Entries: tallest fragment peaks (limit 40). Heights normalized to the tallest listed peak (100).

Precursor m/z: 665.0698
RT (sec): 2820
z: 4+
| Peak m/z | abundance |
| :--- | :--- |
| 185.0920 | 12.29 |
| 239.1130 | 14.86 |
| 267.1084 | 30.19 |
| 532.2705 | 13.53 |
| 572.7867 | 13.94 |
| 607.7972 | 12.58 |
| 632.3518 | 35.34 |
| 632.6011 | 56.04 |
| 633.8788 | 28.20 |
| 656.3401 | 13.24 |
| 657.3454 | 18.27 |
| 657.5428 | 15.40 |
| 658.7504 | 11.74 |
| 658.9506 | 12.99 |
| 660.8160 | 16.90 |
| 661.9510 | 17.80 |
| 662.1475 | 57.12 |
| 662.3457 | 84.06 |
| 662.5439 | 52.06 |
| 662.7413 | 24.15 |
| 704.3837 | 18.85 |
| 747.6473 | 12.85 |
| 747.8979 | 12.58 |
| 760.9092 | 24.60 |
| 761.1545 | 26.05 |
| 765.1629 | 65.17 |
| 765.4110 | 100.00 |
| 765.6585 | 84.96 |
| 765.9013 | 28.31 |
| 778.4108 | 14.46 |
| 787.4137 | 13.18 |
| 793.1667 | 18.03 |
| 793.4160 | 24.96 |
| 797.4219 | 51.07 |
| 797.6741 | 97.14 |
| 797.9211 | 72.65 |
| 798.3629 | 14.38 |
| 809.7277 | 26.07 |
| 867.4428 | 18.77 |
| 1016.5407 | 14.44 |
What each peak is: prec-NH3^4 (660.8160), y5 (704.3837), y19^3 (809.7277), y6 (867.4428)
Leading candidate: ETPPRFAQHGTFEYEYSQRWK
Estimated probability: 60%

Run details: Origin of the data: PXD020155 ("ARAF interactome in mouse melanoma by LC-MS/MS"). Sample from Mus musculus. NP40 lysis; anti-ARAF immunoprecipitation with protein-A magnetic beads; on-bead trypsin/LysC digestion; C18 StageTip desalting; nanoLC on a 50 cm C18 column; Q Exactive HF-X, data-dependent top-20 HCD, label-free. Sample conditions: strain: NRAS-mutated mouse melanoma cells; material: cultured melanoma cells; medium: HAM F-12 with 10% fetal bovine serum; extract: anti-ARAF immunoprecipitation, on-bead tryptic digest. The proteins were cleaved with trypsin. Fragmentation was carried out by HCD, with Q Exactive HF-X as the instrument.